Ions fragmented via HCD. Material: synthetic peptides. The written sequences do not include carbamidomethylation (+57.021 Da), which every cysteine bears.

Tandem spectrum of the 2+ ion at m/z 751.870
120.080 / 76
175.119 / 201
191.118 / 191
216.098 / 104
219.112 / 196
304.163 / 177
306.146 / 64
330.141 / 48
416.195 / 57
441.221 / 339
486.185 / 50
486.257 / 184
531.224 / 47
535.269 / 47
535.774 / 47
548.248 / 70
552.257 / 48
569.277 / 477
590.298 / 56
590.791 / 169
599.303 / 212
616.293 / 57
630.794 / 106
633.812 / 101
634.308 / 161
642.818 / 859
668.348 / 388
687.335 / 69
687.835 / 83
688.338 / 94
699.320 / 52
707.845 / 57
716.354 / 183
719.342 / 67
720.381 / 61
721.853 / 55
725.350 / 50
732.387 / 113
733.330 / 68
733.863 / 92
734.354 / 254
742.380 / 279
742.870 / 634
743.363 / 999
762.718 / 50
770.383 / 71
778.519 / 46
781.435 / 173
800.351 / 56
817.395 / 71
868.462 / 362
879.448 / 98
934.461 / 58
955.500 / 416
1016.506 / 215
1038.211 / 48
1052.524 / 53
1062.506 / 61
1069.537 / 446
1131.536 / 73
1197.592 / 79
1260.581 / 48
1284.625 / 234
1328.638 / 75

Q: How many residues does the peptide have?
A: Number of residues: 13.

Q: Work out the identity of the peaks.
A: 175.12 y1 | 304.16 y2 | 441.22 y3 | 569.28 y4 | 668.35 y5 | 781.44 y6 | 868.46 y7 | 955.50 y8 | 1069.54 y9 | 535.27 y9++ | 1197.59 y10 | 599.30 y10++ | 1284.63 y11 | 642.82 y11++ | 716.35 y12++ | 219.11 b2 | 306.15 b3 | 548.25 b5 | 934.46 b9 | 1062.51 b10 | 1328.64 b12 | 552.26 y4-NH3 | 1052.52 y9-NH3 | 590.30 y10-H2O++ | 590.79 y10-NH3++ | 633.81 y11-H2O++ | 634.31 y11-NH3++ | 707.85 y12-NH3++ | 416.20 b4-H2O | 531.22 b5-NH3 | 817.40 b8-H2O | 191.12 a2 | 742.87 parent-H2O++ | 743.36 parent-NH3++ | 216.10 int SQ | 330.14 int SQN | 120.08 immonium F | 535.77 y9++ M+1

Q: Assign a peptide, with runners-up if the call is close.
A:
#1 AFSQNSSLVQHER (99%)

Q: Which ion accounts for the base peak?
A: The peak at m/z 743.363 is assigned to parent-NH3++, which represents the whole peptide after loss of ammonia.

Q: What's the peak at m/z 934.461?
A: The m/z 934.461 peak is b9, meaning the first 9 residues (AFSQNSSLV), charge 1+.